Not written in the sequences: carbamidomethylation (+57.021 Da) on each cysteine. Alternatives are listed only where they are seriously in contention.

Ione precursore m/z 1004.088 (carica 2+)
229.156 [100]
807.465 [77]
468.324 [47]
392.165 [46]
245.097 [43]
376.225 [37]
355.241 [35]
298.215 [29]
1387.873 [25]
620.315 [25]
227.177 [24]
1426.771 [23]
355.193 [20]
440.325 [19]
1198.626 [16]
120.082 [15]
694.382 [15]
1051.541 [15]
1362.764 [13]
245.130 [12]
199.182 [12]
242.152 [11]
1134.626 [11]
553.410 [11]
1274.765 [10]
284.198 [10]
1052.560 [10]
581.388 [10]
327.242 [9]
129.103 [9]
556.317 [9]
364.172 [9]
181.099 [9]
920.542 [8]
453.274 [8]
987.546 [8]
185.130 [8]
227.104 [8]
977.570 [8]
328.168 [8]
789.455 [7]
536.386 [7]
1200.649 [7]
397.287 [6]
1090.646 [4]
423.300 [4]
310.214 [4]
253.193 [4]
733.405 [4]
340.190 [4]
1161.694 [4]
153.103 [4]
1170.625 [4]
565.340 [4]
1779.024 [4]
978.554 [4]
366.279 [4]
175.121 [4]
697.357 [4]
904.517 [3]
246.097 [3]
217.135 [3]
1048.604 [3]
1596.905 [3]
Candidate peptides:
1. LIALGLPEKPLELPM(ox)FPL | high, 98%
Molecular formula: C97H159N19O24S
Calculated monoisotopic mass: 2006.1526 Da
Termini: one end was not made by the enzyme
Residues whose order the peaks leave open: L4-G5, P7-E12, P14-M15, P17-L18
Labelled peaks:
120.082 → immonium F
185.130 → internal IA
199.182 → a2
217.135 → internal FP-CO
227.104 → internal PE
227.177 → b2
229.156 → y2
242.152 → internal ALG
245.097 → internal PM(ox)
245.130 → internal FP
284.198 → internal LGL
298.215 → b3
340.190 → internal LPE
376.225 → y3
392.165 → internal PM(ox)F
440.325 → a5
453.274 → internal PLEL
468.324 → b5
556.317 → y5-CH4SO
565.340 → internal PEKPL
620.315 → y5
694.382 → internal PEKPLE
733.405 → y6
807.465 → b15-H2O²⁺
1274.765 → b12
1387.873 → b13
1426.771 → y12
1779.024 → b16

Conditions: Taxon: Arabidopsis thaliana. Experimental condition: strain: Col-0; genotype: wild type; material: seedlings (cotyledons); treatment: lincomycin; time: 6 days after sowing; extract: soluble protein fraction. The peptides come from proteins digested with trypsin. The instrument used was Q Exactive.